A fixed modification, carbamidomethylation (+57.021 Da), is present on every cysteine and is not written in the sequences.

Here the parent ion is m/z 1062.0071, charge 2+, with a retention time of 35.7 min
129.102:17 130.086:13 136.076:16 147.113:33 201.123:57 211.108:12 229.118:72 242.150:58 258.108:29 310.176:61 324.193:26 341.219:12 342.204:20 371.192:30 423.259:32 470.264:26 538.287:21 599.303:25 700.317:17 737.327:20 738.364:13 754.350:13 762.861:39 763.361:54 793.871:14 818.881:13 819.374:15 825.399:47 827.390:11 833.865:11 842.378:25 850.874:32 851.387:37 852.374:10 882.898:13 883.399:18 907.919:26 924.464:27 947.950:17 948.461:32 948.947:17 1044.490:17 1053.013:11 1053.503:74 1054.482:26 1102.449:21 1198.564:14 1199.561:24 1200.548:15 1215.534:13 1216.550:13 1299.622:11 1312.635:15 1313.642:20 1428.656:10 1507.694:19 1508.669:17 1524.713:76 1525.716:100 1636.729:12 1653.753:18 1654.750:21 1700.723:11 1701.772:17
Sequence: EVLQEPDNHHVSAEDLYK
Assignment confidence: confident, 99%
Modifications: none | Formula: C92H139N25O33 | Monoisotopic mass: 2121.9967 Da | Explained intensity: 80% | Bond coverage: 13 of 17 | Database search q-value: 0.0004 | From protein: Ferric uptake regulation protein (fur, P0A9B1) | Location: 24-41 | Taxon: Escherichia coli | Measured neutral mass: 2122.000 Da | Order taken from the database: E1-V2, P6-D7, A13-E14
Interpreted peaks:
| m/z | ion |
|---|---|
| 129.102 | y1-18 |
| 130.086 | y1-17 |
| 136.076 | imm(Y) |
| 147.113 | y1 |
| 201.123 | a2 |
| 211.108 | b2-18 |
| 229.118 | b2 |
| 242.150 | int. LQ |
| 258.108 | int. QE |
| 310.176 | y2 |
| 324.193 | b3-18 |
| 341.219 | int. VLQ |
| 342.204 | b3 |
| 371.192 | int. LQE |
| 423.259 | y3 |
| 470.264 | b4 |
| 538.287 | y4 |
| 599.303 | b5 |
| 700.317 | int. PDNHHV |
| 738.364 | y6 |
| 754.350 | y13-17^2+ |
| 762.861 | y13^2+ |
| 763.361 | y13^2+ iso1 |
| 818.881 | y14-17^2+ |
| 825.399 | y7 |
| 827.390 | y14^2+ |
| 842.378 | b15-17^2+ |
| 850.874 | b15^2+ |
| 882.898 | y15-17^2+ |
| 883.399 | y15-17^2+ iso1 |
| 924.464 | y8 |
| 947.950 | y16^2+ |
| 1044.490 | b9-18 |
| 1053.013 | parent-18^2+ |
| 1053.503 | parent-17^2+ |
| 1198.564 | y10 |
| 1199.561 | b10 |
| 1312.635 | y11 |
| 1313.642 | y11 iso1 |
| 1507.694 | y13-17 |
| 1524.713 | y13 |
| 1525.716 | y13 iso1 |
| 1636.729 | y14-17 |
| 1653.753 | y14 |
| 1654.750 | y14 iso1 |
| 1700.723 | b15 |

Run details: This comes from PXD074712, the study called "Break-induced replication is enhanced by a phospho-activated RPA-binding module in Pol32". Species in the dataset: Escherichia coli and Saccharomyces cerevisiae. Sample conditions: material: recombinant Trx-Pol32 RBM (aa 248-264) fusion protein expressed in E. coli; treatment: in vitro kinase reaction with TAP-tagged Cdc5. Proteins were cut into peptides with trypsin. Fragment spectra were generated by HCD and measured on Orbitrap Exploris 480.